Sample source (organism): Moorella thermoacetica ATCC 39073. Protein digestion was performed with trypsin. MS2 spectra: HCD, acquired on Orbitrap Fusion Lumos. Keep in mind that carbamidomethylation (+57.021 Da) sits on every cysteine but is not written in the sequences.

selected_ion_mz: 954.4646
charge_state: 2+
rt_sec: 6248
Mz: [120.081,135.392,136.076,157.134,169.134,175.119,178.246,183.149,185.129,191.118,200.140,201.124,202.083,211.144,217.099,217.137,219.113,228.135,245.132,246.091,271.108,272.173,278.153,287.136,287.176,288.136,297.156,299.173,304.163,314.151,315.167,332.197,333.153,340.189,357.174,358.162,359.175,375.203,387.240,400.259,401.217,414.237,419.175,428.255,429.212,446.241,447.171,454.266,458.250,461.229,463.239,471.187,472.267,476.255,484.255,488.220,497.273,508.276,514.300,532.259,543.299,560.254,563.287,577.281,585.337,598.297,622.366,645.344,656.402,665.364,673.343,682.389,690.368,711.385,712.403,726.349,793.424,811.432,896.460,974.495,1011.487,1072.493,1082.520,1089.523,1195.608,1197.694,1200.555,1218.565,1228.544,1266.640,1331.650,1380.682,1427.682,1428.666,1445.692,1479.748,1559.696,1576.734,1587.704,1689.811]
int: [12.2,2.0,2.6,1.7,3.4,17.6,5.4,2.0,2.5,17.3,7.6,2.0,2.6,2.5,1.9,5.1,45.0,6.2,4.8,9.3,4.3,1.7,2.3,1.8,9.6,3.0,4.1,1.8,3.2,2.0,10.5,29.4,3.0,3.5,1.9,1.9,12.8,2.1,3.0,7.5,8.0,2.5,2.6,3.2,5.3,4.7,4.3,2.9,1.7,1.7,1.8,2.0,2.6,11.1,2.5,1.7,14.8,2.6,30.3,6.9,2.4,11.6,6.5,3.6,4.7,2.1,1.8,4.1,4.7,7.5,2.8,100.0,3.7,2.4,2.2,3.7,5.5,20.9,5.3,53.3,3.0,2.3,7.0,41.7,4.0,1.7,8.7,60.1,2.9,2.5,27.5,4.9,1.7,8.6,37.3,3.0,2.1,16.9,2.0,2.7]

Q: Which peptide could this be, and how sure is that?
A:
#1 FALMNLEDYEPAPLER: confident

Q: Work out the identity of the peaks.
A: 120.081 (Imm-F), 136.076 (Imm-Y), 157.134 (int AL-CO), 175.119 (y1), 183.149 (int PL-CO), 185.129 (int AL), 191.118 (a2), 200.140 (int NL-CO), 211.144 (int PL), 217.137 (int LM-CO), 219.113 (b2), 228.135 (int NL), 245.132 (int LM), 246.091 (int MN), 287.136 (y2-NH3), 304.163 (y2), 332.197 (b3), 340.189 (int PLE), 358.162 (int LED), 359.175 (int LMN), 463.239 (b4), 488.220 (int MNLE), 497.273 (y4-NH3), 508.276 (int PAPLE), 514.300 (y4), 560.254 (b5-NH3), 577.281 (b5), 585.337 (y5), 665.364 (y6-NH3), 673.343 (b6-NH3), 682.389 (y6), 690.368 (b6), 793.424 (y7-H2O), 811.432 (y7), 974.495 (y8), 1072.493 (y9-NH3), 1089.523 (y9), 1200.555 (y10-H2O), 1218.565 (y10), 1331.650 (y11), 1427.682 (y12-H2O), 1428.666 (y12-NH3), 1445.692 (y12), 1559.696 (y13-NH3), 1576.734 (y13), 1689.811 (y14)

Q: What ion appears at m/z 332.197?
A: m/z 332.197 is identified as b3, representing the first 3 residues (FAL), charge 1+.

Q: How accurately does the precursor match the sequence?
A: The theoretical m/z is 954.4640, which gives an error of +0.6 ppm.

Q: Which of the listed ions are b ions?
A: b2, b3, b4, b5 and b6.

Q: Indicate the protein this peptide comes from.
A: Valine--tRNA ligase (valS, Q2RL27), residues 585 to 600; the same sequence is also encoded elsewhere (other genes: 1).